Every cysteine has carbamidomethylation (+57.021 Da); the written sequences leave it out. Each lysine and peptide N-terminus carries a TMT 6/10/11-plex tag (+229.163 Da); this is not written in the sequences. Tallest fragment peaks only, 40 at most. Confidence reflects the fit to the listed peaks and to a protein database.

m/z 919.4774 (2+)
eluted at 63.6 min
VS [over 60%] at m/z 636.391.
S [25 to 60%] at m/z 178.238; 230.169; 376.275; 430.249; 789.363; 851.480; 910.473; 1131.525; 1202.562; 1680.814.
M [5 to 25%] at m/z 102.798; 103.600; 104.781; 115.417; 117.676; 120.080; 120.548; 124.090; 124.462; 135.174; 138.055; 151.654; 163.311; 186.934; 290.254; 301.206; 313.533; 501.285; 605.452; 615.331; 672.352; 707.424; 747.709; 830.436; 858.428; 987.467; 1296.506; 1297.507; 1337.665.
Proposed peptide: AEAGGGWEGSAPYK
ID confidence: 99%
Modified residues: only the fixed ones | Elemental formula: C77[13C]8H126N18[15N]2O25 | Cleavages seen: 10 of 13 | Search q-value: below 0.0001 | From protein: GRAM domain-containing protein (WBP2NL, A0ABI8AF01) | Residues: 118-131
Assignments: 376.275 y1; 636.391 y3; 707.424 y4; 851.480 y6; 1337.665 y11; 301.206 b1; 430.249 b2; 501.285 b3; 615.331 b5; 672.352 b6; 858.428 b7; 987.467 b8; 1131.525 b10; 1202.562 b11; 830.436 a7; 910.473 p-H2O^2; 230.169 whole tag

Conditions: The specimen is from Felis catus. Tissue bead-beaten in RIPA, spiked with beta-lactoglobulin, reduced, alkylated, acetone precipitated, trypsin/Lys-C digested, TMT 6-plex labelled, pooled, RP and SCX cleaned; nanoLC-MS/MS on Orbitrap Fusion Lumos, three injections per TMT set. Experimental condition: material: kidney cortex. The sample was digested using trypsin. The spectra were recorded on Orbitrap Fusion Lumos.